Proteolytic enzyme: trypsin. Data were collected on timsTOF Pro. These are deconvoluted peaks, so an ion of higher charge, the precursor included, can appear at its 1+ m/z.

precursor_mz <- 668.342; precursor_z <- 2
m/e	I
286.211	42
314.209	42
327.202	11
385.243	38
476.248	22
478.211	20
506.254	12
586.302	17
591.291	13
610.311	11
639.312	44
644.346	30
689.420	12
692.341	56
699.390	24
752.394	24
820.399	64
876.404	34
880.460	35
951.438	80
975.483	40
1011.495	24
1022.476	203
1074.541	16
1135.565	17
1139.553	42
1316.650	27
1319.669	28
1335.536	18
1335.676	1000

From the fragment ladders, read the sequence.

Neutral precursor mass: 1334.669 Da, from m/z 668.342 at charge 2+.

We read the y series from the C-terminus, starting from water plus a proton (19.018):
y? 478.211: +459.193 = a gap that this step does not resolve
y? 591.291: +113.080 = L/I
y? 692.341: +101.050 = T
y? 820.399: +128.058 = Q
y? 951.438: +131.039 = M
y? 1022.476: +71.038 = A
y? 1135.565: +113.089 = L/I
From the last y ion to the whole peptide (MH+): 200.11 = a mass that would fit L/I + S, or T + V

b series, read from the N-terminus, starting from a proton (1.007):
b? 314.209: +313.202 = a gap that this step does not resolve
b? 385.243: +71.034 = A
b? 644.346: +259.103 = a mass that would fit C(+57.02) + V, or M + Q

What the steps support is (200.11 Da)LAMQTL(459.193 Da); they leave the rest open. I and L are not distinguished.

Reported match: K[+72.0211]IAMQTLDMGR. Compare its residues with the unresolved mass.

200.11 Da is K[+72.0211], whose residues add up to 200.116.
459.193 Da is DMGR, whose residues add up to 459.190.
The whole peptide comes to 1334.669 Da, against 1334.669 measured.

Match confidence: 90%
Peak labels: [(286.211, "a2"), (314.209, "b2"), (385.243, "b3"), (478.211, "y4"), (591.291, "y5"), (644.346, "b5"), (692.341, "y6"), (820.399, "y7"), (951.438, "y8"), (1022.476, "y9"), (1135.565, "y10"), (1335.676, "precursor")]